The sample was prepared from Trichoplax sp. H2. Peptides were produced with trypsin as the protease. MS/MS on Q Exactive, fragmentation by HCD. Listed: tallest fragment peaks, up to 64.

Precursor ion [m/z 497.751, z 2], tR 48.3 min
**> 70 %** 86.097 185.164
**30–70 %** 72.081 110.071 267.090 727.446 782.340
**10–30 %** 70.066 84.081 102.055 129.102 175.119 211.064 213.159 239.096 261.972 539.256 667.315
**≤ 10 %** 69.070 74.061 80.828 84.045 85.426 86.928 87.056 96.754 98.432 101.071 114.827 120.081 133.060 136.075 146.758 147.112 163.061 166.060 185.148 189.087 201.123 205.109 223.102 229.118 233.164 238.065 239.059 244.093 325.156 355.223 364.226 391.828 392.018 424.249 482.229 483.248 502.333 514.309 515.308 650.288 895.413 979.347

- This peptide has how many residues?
  9 amino acid residues.

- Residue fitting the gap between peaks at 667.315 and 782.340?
  It works out to 115.025, which fits aspartate (D) (residue mass 115.027).

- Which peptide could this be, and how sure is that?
  VIDQGGSYR [secure]

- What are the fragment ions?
    72.081 immonium V
  84.045 immonium Q-NH3
  86.097 immonium L/I
  101.071 immonium Q
  136.075 immonium Y
  175.119 y1
  185.164 a2
  201.123 internal ID-CO
  213.159 b2
  229.118 internal ID
  244.093 internal DQ
  325.156 y6-H2O(2+)
  482.229 y4
  539.256 y5
  650.288 y6-NH3
  667.315 y6
  782.340 y7
  895.413 y8